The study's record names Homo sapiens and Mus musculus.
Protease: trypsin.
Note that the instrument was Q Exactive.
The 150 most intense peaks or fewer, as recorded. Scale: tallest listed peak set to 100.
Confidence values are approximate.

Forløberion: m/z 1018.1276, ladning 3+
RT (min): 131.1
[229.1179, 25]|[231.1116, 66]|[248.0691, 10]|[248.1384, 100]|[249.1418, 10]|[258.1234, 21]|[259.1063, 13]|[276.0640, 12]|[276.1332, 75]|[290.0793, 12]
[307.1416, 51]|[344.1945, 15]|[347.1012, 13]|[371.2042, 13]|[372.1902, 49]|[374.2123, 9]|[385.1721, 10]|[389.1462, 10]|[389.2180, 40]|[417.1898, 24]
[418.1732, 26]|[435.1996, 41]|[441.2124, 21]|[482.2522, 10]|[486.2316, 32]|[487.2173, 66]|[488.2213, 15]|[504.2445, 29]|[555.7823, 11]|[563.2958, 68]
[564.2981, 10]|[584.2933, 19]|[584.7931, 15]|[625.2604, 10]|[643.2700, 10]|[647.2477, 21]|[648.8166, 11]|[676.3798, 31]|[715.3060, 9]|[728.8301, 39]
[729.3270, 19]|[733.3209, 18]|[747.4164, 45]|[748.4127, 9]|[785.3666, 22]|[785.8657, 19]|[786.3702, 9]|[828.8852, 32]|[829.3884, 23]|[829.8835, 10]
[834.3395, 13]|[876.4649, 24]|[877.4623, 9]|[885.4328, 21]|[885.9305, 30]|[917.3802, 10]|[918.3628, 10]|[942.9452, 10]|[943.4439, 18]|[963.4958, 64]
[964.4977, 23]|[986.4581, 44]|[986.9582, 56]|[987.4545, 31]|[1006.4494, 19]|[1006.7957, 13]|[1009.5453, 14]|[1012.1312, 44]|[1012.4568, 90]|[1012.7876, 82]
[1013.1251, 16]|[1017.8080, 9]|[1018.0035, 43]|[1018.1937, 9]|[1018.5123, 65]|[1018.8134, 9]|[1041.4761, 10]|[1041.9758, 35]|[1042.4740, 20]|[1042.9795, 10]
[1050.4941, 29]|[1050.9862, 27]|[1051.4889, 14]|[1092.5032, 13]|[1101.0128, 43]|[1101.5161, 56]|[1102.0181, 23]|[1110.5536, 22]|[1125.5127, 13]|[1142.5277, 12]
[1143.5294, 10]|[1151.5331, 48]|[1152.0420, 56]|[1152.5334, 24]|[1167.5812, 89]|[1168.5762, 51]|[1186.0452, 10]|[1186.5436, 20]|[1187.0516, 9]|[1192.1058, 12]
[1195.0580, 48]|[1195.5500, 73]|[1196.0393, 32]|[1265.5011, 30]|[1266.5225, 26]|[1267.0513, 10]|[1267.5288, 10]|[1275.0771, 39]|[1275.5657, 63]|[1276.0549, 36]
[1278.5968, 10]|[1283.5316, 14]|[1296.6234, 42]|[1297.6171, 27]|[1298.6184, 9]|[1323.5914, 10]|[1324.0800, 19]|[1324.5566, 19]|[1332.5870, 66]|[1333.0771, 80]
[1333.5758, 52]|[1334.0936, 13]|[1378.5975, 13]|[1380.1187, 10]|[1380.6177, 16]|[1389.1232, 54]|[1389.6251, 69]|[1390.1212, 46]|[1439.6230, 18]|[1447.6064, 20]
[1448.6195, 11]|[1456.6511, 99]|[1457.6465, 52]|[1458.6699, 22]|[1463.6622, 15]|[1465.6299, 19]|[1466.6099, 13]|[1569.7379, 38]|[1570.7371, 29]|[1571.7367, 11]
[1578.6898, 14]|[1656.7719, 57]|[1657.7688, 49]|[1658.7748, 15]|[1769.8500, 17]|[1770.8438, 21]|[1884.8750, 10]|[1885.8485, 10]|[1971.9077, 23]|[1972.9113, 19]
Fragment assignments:
ion	m/z
internal LD	229.1179
internal C[+57.0215]S	248.0691
a(2)	248.1384
a(2) M+1	249.1418
b(2)-H2O	258.1234
b(2)-NH3	259.1063
internal DC[+57.0215]	276.0640
b(2)	276.1332
internal C[+57.0215]E	290.0793
y(2)	307.1416
internal C[+57.0215]EG	347.1012
b(3)-H2O	371.2042
b(3)-NH3	372.1902
y(6)²⁺	374.2123
internal LDC[+57.0215]	389.1462
b(3)	389.2180
y(3)-H2O	417.1898
y(3)-NH3	418.1732
y(3)	435.1996
y(8)²⁺	482.2522
b(4)-H2O	486.2316
b(4)-NH3	487.2173
b(4)-NH3 M+1	488.2213
b(4)	504.2445
y(9)²⁺	555.7823
y(4)	563.2958
y(4) M+1	564.2981
y(10)²⁺	584.2933
y(10)²⁺ M+1	584.7931
b(5)-NH3	647.2477
y(11)²⁺	648.8166
y(5)	676.3798
y(12)²⁺	728.8301
y(12)²⁺ M+1	729.3270
y(6)	747.4164
y(13)²⁺	785.3666
y(13)²⁺ M+1	785.8657
y(13)²⁺ M+2	786.3702
y(14)²⁺	828.8852
y(14)²⁺ M+1	829.3884
y(14)²⁺ M+2	829.8835
b(7)-H2O	834.3395
y(7)	876.4649
y(7) M+1	877.4623
y(15)²⁺	885.4328
y(15)²⁺ M+1	885.9305
y(16)²⁺	942.9452
y(16)²⁺ M+1	943.4439
y(8)	963.4958
y(8) M+1	964.4977
y(17)²⁺	986.4581
y(17)²⁺ M+1	986.9582
y(17)²⁺ M+2	987.4545
precursor-H2O³⁺	1012.1312
precursor-NH3³⁺	1012.4568
precursor-NH3³⁺ M+1	1012.7876
precursor-NH3³⁺ M+2	1013.1251
y(18)-H2O²⁺	1041.4761
y(18)-NH3²⁺	1041.9758
y(18)-NH3²⁺ M+1	1042.4740
y(18)-NH3²⁺ M+2	1042.9795
y(18)²⁺	1050.4941
y(19)-NH3²⁺	1092.5032
y(19)²⁺	1101.0128
y(19)²⁺ M+1	1101.5161
y(19)²⁺ M+2	1102.0181
y(9)	1110.5536
y(20)-H2O²⁺	1142.5277
y(20)²⁺	1151.5331
y(20)²⁺ M+1	1152.0420
y(10)	1167.5812
y(10) M+1	1168.5762
y(21)-H2O²⁺	1186.0452
y(21)-NH3²⁺	1186.5436
y(21)-NH3²⁺ M+1	1187.0516
y(21)²⁺	1195.0580
y(21)²⁺ M+1	1195.5500
b(11)-H2O	1265.5011
y(22)²⁺	1275.0771
y(11)-H2O	1278.5968
b(11)	1283.5316
y(11)	1296.6234
y(11) M+1	1297.6171
y(11) M+2	1298.6184
y(23)-H2O²⁺	1323.5914
y(23)-NH3²⁺	1324.0800
y(23)²⁺	1332.5870
y(23)²⁺ M+1	1333.0771
y(23)²⁺ M+2	1333.5758
b(12)-H2O	1378.5975
y(24)-H2O²⁺	1380.1187
y(24)-H2O²⁺ M+1	1380.6177
y(24)²⁺	1389.1232
y(24)²⁺ M+1	1389.6251
y(24)²⁺ M+2	1390.1212
y(12)-NH3	1439.6230
y(12)	1456.6511
y(12) M+1	1457.6465
b(13)-H2O	1465.6299
b(13)-NH3	1466.6099
y(13)	1569.7379
y(13) M+1	1570.7371
y(13) M+2	1571.7367
b(14)-H2O	1578.6898
y(14)	1656.7719
y(14) M+1	1657.7688
y(14) M+2	1658.7748
y(15)	1769.8500
y(15) M+1	1770.8438
y(16)	1884.8750
y(17)	1971.9077
y(17) M+1	1972.9113
Best match: QFLDC[+57.0215]STTQSDLSLC[+57.0215]EGFSEALKQC[+57.0215]K
Est. probability: 99%
Could also be: nothing close
Molecular formula: C127H202N34O47S3
Calculated monoisotopic mass: 3051.3624 Da
Error: -0.5 ppm
Explained intensity: 82%
Bond coverage: 23 of 25
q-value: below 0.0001
Organism: Homo sapiens